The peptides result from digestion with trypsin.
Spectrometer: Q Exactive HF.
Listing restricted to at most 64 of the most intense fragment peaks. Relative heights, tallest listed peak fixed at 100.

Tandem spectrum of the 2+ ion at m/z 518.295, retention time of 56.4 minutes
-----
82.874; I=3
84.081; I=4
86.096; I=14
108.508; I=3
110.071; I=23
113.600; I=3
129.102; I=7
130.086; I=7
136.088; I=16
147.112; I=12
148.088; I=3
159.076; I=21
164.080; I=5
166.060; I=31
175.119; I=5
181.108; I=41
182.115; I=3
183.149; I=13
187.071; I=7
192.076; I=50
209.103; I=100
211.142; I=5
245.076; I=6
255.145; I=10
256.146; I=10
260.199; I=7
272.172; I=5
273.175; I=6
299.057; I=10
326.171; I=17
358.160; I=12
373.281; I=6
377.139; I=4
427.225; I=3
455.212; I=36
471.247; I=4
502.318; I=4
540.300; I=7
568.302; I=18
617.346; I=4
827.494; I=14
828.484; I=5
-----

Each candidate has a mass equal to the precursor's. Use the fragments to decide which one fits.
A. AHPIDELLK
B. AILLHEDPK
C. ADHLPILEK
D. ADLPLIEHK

A fits best.

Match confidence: 99%
Peak identities:
y_1+	147.112
y_2+	260.199
y_3+	373.281
y_4+	502.318
y_5+	617.346
y_7+	827.494
b_2+	209.103
y_1-H2O+	129.102
y_1-NH3+	130.086
a_2+	181.108
int PI-CO	183.149
int PI	211.142
int DE	245.076
int PID	326.171
int IDE	358.160
int PIDE	455.212
int IDEL	471.247
imm. K-NH3	84.081
imm. L/I	86.096
imm. H	110.071